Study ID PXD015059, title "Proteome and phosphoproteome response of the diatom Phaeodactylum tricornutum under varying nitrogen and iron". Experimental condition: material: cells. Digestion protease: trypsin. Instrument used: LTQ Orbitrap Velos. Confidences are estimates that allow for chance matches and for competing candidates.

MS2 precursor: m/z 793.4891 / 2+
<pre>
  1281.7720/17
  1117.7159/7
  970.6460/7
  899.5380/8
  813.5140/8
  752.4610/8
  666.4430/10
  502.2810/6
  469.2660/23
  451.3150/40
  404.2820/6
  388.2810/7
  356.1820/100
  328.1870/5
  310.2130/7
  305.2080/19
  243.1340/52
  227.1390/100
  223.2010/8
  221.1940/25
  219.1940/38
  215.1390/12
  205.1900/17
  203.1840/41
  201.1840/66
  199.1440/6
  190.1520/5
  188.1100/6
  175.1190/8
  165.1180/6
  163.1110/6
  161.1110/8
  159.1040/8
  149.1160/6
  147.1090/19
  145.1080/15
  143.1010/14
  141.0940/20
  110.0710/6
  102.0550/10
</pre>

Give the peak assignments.
m/z 451.3150: y1
m/z 970.6460: y3
m/z 1117.7159: y4
m/z 227.1390: b2
m/z 356.1820: b3
m/z 469.2660: b4
m/z 199.1440: a2
m/z 328.1870: a3
m/z 102.0550: immonium E

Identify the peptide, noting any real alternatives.
1. [+42.0106]-ALELFSK[+304.2054]K[+304.2054]: near certain